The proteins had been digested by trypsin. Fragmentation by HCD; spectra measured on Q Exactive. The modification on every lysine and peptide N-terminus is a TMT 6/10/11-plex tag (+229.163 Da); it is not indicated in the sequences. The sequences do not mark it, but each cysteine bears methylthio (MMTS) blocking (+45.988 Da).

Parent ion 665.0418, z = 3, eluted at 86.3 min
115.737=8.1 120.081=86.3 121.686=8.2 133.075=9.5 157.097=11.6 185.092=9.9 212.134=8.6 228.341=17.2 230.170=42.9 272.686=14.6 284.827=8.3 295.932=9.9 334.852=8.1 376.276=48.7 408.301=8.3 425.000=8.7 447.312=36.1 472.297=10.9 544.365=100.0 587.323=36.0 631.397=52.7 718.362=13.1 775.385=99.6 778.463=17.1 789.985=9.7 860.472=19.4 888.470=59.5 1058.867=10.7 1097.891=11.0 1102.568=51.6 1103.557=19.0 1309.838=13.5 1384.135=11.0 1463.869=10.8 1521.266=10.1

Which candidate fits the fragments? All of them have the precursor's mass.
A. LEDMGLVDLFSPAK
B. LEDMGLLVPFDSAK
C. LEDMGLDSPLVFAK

LEDMGLVDLFSPAK, option A. Matched b and y ions: 12 for A, 7 for B and 7 for C.

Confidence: confident, 99%
Annotation:
* 120.081 = F immonium
* 157.097 = int. SP-28
* 185.092 = int. SP
* 230.170 = intact tag
* 272.686 = y3^2
* 376.276 = y1
* 447.312 = y2
* 472.297 = b2
* 544.365 = y3
* 587.323 = b3
* 631.397 = y4
* 718.362 = b4
* 775.385 = b5
* 778.463 = y5
* 860.472 = a6
* 888.470 = b6
* 1102.568 = b8